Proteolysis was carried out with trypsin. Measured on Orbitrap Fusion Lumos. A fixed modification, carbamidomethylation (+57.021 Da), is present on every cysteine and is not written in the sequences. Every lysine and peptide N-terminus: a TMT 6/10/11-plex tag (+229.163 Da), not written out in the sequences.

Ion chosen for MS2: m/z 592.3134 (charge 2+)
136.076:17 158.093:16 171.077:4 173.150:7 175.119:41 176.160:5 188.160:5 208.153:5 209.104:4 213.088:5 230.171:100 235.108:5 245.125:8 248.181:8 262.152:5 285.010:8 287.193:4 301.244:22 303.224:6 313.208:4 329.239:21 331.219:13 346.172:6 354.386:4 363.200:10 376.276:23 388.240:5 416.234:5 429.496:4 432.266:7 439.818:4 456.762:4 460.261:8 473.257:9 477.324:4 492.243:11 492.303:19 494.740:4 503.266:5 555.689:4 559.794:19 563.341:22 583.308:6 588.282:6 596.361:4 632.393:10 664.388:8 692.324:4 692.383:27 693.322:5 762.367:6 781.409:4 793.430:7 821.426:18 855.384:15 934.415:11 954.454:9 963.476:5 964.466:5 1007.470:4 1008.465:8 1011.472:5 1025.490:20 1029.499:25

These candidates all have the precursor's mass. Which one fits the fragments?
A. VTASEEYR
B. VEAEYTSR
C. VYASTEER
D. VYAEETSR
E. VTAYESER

It's D: VYAEETSR.

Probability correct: 0.99
Peaks accounted for:
230.17,intact tag
175.12,y_1
692.38,b_4
301.24,a_1
563.34,b_3
329.24,b_1
492.30,b_2
821.43,b_5
136.08,immonium Y
158.09,y_1-NH3
855.38,y_7
492.24,y_4
363.20,y_3
245.13,y_2-NH3
664.39,a_4
793.43,a_5
583.31,precursor-H2O^2
346.17,y_3-NH3
262.15,y_2
692.32,y_6